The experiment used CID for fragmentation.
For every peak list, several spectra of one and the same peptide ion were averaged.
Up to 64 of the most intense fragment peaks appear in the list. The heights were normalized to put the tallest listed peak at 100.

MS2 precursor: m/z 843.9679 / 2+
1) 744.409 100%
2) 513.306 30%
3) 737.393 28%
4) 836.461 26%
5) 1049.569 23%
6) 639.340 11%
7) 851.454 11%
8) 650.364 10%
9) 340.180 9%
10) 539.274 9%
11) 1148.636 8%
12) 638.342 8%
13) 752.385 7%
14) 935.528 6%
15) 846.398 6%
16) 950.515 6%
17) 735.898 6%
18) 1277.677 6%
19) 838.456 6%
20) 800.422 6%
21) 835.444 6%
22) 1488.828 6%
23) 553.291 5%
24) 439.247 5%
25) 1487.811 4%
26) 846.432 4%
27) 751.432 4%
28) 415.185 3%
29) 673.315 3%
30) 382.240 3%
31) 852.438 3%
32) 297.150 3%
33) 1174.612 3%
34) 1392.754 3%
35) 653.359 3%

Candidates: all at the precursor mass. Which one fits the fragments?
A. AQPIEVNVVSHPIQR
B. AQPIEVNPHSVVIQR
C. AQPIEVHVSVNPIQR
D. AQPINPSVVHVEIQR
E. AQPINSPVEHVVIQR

It is A, AQPIEVNVVSHPIQR.

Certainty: near certain, 99%
Annotation:
744.41  y13 2+
513.31  y4
737.39  y6
836.46  y7
1049.57  y9
639.34  y11 2+
851.45  b8
650.36  y5
340.18  int PIE
539.27  b5
1148.64  y10
638.34  b6
752.39  b7
935.53  y8
950.52  b9
735.90  y13-NH3 2+
1277.68  y11
835.44  precursor-NH3 2+
1488.83  y13 M+1
553.29  int PIEVN
439.25  int PIEV
1487.81  y13
297.15  b3
1174.61  b11